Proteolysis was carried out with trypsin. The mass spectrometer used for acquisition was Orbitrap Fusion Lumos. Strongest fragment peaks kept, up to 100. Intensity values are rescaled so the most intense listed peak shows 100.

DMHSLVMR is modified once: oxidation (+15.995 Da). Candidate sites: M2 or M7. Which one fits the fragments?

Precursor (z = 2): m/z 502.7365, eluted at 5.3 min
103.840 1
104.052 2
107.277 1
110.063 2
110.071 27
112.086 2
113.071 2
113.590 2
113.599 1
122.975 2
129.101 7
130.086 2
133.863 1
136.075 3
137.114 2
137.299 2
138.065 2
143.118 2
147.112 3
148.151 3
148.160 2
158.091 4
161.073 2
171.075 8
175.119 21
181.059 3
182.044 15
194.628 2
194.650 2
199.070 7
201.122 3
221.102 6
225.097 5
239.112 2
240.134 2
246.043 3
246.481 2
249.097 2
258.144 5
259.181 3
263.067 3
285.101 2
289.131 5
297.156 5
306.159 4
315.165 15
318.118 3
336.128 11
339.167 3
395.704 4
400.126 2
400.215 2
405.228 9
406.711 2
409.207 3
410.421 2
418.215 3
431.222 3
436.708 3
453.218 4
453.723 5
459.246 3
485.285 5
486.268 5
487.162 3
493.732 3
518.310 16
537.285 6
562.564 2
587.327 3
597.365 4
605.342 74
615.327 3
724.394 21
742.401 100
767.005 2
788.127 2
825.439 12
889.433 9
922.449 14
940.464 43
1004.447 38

The site is M2: DM[+15.9949]HSLVMR. The observation of y4 at 518.310, y5 at 605.342 and y6 at 742.401 is consistent with M2 and inconsistent with M7.

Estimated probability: 99%
Fragment ions:
  104.052 Imm-M
  110.071 Imm-H
  112.086 Imm-R-NH3
  158.091 y1-NH3
  175.119 y1
  199.070 b2-CH4SO
  201.122 internal SL
  225.097 internal HS
  263.067 b2
  285.101 internal M[+15.9949]H
  289.131 y2-NH3
  306.159 y2
  336.128 b3-CH4SO
  400.126 b3
  405.228 y3
  436.708 y7-NH3^2+
  487.162 b4
  493.732 precursor-H2O^2+
  518.310 y4
  587.327 y5-H2O
  605.342 y5
  724.394 y6-H2O
  742.401 y6
  825.439 y7-CH4SO
  889.433 y7